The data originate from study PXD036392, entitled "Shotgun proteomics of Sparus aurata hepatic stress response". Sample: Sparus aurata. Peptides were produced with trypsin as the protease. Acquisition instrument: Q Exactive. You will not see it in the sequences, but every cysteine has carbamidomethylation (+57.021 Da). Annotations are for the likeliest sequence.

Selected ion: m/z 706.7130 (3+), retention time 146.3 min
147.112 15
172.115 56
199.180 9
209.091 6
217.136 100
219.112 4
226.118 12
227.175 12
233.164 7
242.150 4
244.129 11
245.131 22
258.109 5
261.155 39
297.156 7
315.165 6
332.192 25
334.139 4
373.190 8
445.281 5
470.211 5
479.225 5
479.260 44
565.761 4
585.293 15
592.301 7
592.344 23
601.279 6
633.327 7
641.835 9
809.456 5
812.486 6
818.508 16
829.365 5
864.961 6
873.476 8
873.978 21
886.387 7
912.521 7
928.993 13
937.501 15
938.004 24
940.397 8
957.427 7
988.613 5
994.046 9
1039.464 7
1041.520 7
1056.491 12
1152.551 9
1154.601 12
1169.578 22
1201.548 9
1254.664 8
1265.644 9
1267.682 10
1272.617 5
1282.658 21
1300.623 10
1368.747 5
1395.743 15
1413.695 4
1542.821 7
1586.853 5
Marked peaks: [(147.112, "y1"), (199.180, "int LL-CO"), (217.136, "a2"), (219.112, "int FA"), (227.175, "int LL"), (242.150, "int LQ"), (244.129, "y2-NH3"), (245.131, "b2"), (258.109, "int QE"), (261.155, "y2"), (315.165, "y3-NH3"), (332.192, "y3"), (373.190, "b3"), (445.281, "int LIFA"), (479.260, "y4"), (565.761, "b9++"), (592.344, "y5"), (601.279, "b10++"), (818.508, "y7"), (864.961, "y15-NH3++"), (873.476, "y15++"), (928.993, "y16-NH3++"), (937.501, "y16++"), (938.004, "y16++ iso1"), (988.613, "y9"), (994.046, "y17++"), (1201.548, "b10"), (1272.617, "a11"), (1300.623, "b11"), (1413.695, "b12")]
Possible sequences:
1. MLQEDELRDAVLLIFANK (prob. 99%)
Modified residues: none; Theoretical neutral mass: 2117.1191 Da; Precursor mass error: -0.9 ppm; Intensity explained: 57%; Measured neutral mass: 2117.117 Da; Residues whose order the peaks leave open: E4-D9